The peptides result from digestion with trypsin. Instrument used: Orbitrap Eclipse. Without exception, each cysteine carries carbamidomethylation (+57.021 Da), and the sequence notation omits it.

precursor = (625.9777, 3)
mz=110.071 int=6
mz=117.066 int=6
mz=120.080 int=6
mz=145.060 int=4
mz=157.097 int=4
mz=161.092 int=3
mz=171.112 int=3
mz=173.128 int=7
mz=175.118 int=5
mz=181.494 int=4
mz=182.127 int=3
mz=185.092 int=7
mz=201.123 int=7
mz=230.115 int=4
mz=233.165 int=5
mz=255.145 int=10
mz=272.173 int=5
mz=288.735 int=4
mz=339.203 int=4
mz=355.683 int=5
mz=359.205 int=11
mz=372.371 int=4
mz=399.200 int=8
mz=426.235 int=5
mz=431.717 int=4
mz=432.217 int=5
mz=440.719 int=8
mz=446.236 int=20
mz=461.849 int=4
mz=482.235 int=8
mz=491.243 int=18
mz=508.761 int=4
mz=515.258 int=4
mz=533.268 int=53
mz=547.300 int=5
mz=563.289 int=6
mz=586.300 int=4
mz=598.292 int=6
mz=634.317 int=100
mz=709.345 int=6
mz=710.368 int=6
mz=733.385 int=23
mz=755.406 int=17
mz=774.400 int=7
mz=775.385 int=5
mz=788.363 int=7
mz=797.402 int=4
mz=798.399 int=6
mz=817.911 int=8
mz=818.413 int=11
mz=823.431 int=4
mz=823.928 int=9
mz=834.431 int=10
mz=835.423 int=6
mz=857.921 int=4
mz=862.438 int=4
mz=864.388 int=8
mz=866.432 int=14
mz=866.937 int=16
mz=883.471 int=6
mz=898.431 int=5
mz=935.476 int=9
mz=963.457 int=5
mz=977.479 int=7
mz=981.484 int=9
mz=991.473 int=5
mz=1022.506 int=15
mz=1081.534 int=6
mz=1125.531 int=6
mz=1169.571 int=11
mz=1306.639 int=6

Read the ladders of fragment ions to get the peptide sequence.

The precursor m/z of 625.9777 at charge 3+ translates to a neutral mass of 1874.911 Da.

From a start of water plus a proton (19.018), the y ions read from the C-terminal end:
y1 175.118: +156.100 = R
y2 272.173: +97.055 = P
y3 359.205: +87.032 = S
y4 446.236: +87.031 = S
y5 533.268: +87.032 = S
y6 634.317: +101.049 = T
y7 733.385: +99.068 = V
y8 834.431: +101.046 = T
y9 935.476: +101.045 = T
y10 1022.506: +87.030 = S
y11 1169.571: +147.065 = F
y12 1306.639: +137.068 = H
Last y ion to whole peptide (MH+): 569.28 = a gap (residues unknown)

Combined: [gap 569.28]HFSTTVTSSSPR. These steps give only the mass of each gap.

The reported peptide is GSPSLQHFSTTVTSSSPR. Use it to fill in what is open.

The gap of 569.28 is GSPSLQ, calculated 569.281.
Peptide mass: 1874.912 Da (calculated).

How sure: almost certain
Annotated peaks: [(110.071, "imm H"), (117.066, "a2"), (120.080, "imm F"), (145.060, "b2"), (157.097, "int. SP-CO"), (173.128, "int. SL-CO"), (175.118, "y1"), (185.092, "int. SP"), (201.123, "int. SL"), (255.145, "y2-NH3"), (272.173, "y2"), (359.205, "y3"), (426.235, "int. PSLQ"), (446.236, "y4"), (515.258, "y5-H2O"), (533.268, "y5"), (563.289, "int. PSLQH"), (634.317, "y6"), (709.345, "y13-NH3^2"), (733.385, "y7"), (774.400, "y14^2"), (817.911, "y15^2"), (818.413, "y15^2 isotope"), (834.431, "y8"), (857.921, "y16-NH3^2"), (866.432, "y16^2"), (866.937, "y16^2 isotope"), (935.476, "y9"), (1022.506, "y10"), (1125.531, "b11-H2O"), (1169.571, "y11"), (1306.639, "y12")]